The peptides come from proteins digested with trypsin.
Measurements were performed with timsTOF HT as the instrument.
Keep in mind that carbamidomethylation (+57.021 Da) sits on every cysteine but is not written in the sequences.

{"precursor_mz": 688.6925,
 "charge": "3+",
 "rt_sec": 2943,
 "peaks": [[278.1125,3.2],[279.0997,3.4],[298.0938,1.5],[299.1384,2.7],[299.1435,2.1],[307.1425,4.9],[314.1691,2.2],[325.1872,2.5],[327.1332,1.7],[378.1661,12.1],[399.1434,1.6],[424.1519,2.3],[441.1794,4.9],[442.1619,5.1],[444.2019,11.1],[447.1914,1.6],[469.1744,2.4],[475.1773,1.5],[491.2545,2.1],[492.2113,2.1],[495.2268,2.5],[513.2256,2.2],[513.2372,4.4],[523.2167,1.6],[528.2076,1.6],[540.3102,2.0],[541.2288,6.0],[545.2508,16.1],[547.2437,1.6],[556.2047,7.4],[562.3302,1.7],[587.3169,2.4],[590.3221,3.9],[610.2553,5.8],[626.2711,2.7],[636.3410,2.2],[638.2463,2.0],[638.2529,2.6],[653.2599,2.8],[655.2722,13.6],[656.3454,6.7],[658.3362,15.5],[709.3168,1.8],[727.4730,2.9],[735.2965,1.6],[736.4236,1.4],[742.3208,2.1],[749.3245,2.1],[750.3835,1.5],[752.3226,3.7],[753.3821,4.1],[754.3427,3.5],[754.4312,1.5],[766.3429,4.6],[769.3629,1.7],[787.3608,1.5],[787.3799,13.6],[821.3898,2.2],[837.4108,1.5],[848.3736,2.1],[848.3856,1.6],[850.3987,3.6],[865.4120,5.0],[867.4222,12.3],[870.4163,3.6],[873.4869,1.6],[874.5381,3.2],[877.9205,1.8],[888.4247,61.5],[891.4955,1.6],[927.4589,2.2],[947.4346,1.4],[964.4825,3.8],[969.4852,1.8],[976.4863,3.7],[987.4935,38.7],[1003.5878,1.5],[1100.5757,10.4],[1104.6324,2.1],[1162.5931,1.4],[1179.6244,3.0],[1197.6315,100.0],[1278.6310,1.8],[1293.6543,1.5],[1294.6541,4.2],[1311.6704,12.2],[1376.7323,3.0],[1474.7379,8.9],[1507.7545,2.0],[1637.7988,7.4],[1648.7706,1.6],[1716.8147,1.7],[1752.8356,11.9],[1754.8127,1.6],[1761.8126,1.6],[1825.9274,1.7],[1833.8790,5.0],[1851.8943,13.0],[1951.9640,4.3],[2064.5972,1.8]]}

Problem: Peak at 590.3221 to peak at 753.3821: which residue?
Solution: The residue mass of tyrosine (Y) is 163.0633, which matches the gap of 163.0600.

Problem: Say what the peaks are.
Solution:
int(YN) 278.1125
int(DY) 279.0997
int(YY-CO) 299.1384
y(2) 307.1425
int(VVD) 314.1691
int(NPL) 325.1872
int(YY) 327.1332
int(VDY) 378.1661
int(THC) 399.1434
int(YYN) 441.1794
int(DYY) 442.1619
y(3) 444.2019
int(VDYY) 541.2288
y(4) 545.2508
int(DYYN) 556.2047
b(5) 590.3221
y(11)²⁺ 656.3454
y(5) 658.3362
b(6) 753.3821
y(6)-H2O 769.3629
y(6) 787.3799
b(7)-NH3 850.3987
b(7) 867.4222
y(7)-H2O 870.4163
y(7) 888.4247
b(8) 964.4825
y(8)-H2O 969.4852
y(8) 987.4935
y(9) 1100.5757
y(10)-H2O 1179.6244
y(10) 1197.6315
y(11)-H2O 1293.6543
y(11)-NH3 1294.6541
y(11) 1311.6704
y(12) 1474.7379
y(13) 1637.7988
y(14) 1752.8356
y(15)-H2O 1833.8790
y(15) 1851.8943

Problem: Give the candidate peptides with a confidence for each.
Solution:
1. IVVDYYNPLVTEITHCK | confident, 99%

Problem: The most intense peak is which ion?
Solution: At m/z 1197.6315 the ion is y(10), which denotes the last 10 residues (PLVTEITHCK), charge 1+.